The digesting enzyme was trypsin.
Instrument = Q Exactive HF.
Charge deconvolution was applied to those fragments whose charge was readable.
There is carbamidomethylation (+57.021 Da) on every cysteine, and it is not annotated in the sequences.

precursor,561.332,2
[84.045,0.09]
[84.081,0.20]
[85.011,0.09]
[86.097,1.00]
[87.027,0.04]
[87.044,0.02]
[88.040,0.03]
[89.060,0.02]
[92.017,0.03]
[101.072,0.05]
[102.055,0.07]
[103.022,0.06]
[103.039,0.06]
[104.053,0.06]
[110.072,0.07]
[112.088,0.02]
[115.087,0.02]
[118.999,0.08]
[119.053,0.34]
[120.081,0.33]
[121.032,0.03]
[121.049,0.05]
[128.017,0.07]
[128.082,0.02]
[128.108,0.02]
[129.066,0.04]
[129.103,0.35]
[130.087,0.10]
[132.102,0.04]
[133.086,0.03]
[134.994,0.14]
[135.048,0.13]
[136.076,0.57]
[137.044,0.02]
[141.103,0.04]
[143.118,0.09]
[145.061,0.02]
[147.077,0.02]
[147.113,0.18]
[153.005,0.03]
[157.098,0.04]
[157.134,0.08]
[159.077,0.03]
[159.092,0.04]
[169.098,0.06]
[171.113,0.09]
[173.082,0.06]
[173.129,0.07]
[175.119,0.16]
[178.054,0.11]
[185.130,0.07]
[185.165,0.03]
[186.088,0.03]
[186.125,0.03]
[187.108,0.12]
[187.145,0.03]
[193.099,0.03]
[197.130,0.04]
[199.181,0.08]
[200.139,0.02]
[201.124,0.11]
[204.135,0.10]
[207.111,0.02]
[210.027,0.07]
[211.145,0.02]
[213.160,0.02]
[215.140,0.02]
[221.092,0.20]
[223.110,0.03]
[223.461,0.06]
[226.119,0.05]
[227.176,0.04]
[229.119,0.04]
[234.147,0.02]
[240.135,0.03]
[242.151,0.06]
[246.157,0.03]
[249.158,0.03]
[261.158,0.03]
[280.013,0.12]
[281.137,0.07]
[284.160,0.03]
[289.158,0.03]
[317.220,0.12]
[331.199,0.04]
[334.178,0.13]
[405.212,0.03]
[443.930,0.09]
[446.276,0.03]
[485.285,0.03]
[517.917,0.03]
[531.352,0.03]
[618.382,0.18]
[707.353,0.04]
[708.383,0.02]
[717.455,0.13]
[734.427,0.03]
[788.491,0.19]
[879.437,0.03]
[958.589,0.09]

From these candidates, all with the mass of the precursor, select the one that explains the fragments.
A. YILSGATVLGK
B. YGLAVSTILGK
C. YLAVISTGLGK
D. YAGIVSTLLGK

YGLAVSTILGK, option B. How many b and y ions match? 4 for A, 11 for B, 4 for C and 8 for D.

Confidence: almost certain, 99%
Explained peaks: 84.081 immonium K-17 | 86.097 immonium L/I | 129.103 y1-18 | 130.087 y1-17 | 136.076 immonium Y | 147.113 y1 | 186.125 y2-18 | 187.108 y2-17 | 193.099 a2 | 204.135 y2 | 221.092 b2 | 242.151 int GLA | 317.220 y3 | 334.178 b3 | 405.212 b4 | 531.352 y5 | 618.382 y6 | 717.455 y7 | 788.491 y8 | 958.589 y10